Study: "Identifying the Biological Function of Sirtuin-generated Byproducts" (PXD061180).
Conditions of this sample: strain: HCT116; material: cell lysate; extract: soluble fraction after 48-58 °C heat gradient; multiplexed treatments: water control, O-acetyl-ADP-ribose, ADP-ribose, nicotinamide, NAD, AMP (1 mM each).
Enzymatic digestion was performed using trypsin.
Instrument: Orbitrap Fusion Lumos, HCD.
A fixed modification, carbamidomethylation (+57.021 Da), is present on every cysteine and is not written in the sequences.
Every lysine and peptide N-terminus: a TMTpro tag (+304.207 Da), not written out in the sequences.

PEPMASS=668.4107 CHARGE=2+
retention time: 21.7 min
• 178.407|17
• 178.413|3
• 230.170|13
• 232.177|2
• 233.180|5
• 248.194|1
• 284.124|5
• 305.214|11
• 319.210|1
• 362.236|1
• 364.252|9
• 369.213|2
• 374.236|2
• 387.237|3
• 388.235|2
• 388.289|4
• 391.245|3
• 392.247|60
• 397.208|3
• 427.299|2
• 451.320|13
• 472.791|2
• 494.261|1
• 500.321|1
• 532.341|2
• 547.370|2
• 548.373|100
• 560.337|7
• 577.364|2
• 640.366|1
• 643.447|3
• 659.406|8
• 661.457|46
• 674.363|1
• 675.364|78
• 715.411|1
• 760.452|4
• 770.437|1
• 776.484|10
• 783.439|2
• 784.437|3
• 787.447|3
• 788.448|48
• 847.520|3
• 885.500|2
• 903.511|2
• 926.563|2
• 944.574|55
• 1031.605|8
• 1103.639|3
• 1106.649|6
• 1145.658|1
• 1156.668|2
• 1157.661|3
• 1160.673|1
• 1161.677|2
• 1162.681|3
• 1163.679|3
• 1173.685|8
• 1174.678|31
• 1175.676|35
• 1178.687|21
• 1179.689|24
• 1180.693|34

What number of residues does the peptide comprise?
7 residues long.

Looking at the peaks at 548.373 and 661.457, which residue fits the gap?
The separation is 113.084, consistent with leucine or isoleucine (L/I) at residue mass 113.084.

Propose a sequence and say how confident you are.
SPADLPK
Reliability: very strong, 99%

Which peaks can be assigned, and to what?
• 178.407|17 ?
• 178.413|3 ?
• 230.170|13 ?
• 232.177|2 ?
• 233.180|5 ?
• 248.194|1 ?
• 284.124|5 internal PAD
• 305.214|11 cleaved tag
• 319.210|1 ?
• 362.236|1 ?
• 364.252|9 a1
• 369.213|2 ?
• 374.236|2 ?
• 387.237|3 ?
• 388.235|2 ?
• 388.289|4 ?
• 391.245|3 ?
• 392.247|60 b1
• 397.208|3 internal PADL
• 427.299|2 ?
• 451.320|13 y1
• 472.791|2 y6^2
• 494.261|1 internal PADLP
• 500.321|1 ?
• 532.341|2 a3
• 547.370|2 ?
• 548.373|100 y2
• 560.337|7 b3
• 577.364|2 ?
• 640.366|1 ?
• 643.447|3 y3-H2O
• 659.406|8 parent-H2O^2
• 661.457|46 y3
• 674.363|1 ?
• 675.364|78 b4
• 715.411|1 ?
• 760.452|4 a5
• 770.437|1 b5-H2O
• 776.484|10 y4
• 783.439|2 ?
• 784.437|3 ?
• 787.447|3 ?
• 788.448|48 b5
• 847.520|3 y5
• 885.500|2 b6
• 903.511|2 ?
• 926.563|2 y6-H2O
• 944.574|55 y6
• 1031.605|8 ?
• 1103.639|3 ?
• 1106.649|6 ?
• 1145.658|1 ?
• 1156.668|2 ?
• 1157.661|3 ?
• 1160.673|1 ?
• 1161.677|2 ?
• 1162.681|3 ?
• 1163.679|3 ?
• 1173.685|8 ?
• 1174.678|31 ?
• 1175.676|35 ?
• 1178.687|21 ?
• 1179.689|24 ?
• 1180.693|34 ?

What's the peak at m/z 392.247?
The peak at m/z 392.247 is b1: the first residue (S), charge 1+.

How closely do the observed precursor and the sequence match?
Theoretical m/z = 668.4100, thus error = +1.0 ppm.